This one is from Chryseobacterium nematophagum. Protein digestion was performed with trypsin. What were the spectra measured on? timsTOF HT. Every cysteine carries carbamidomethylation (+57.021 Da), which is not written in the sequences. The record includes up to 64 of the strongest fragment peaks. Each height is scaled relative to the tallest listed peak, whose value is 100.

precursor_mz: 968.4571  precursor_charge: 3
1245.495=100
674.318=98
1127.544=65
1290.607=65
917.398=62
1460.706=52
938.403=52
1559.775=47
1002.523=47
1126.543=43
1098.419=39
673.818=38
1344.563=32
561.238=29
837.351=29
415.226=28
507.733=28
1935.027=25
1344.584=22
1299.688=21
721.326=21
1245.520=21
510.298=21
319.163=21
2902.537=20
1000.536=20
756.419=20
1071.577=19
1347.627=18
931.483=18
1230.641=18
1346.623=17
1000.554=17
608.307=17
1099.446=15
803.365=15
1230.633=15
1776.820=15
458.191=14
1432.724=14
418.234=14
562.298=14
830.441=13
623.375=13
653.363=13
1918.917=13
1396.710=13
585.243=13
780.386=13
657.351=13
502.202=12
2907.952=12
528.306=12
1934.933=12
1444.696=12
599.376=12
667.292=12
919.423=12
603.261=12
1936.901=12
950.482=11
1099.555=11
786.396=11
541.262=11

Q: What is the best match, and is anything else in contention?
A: VQM[Oxidation]DAIQ[Deamidated]NPLYGLVVFCTDCFGPNK 90%; alternatively VQM[Oxidation]DAIQN[Deamidated]PLYGLVVFCTDCFGPNK 5%
The site of the modification is ambiguous.

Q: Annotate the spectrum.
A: 415.226 y4 | 561.238 b5 | 562.298 y5 | 674.318 b6 | 803.365 b7 | 837.351 y7 | 917.398 b8 | 938.403 y8 | 1098.419 y9 | 1127.544 b10 | 1245.495 y10 | 1290.607 b11 | 1344.563 y11 | 1347.627 b12 | 1396.710 b13-CH4SO | 1460.706 b13 | 1559.775 b14 | 1776.820 y15

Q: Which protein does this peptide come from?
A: Fibrobacter succinogenes major paralogous domain-containing protein (D1632_06130, A0A3M7LB12), residues 173 to 197.

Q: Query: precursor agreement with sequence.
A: A theoretical m/z of 968.4519 puts the error at +5.3 ppm.

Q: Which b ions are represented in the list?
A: b5, b6, b7, b8, b10, b11, b12, b13 and b14.

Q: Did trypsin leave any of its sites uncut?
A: None present.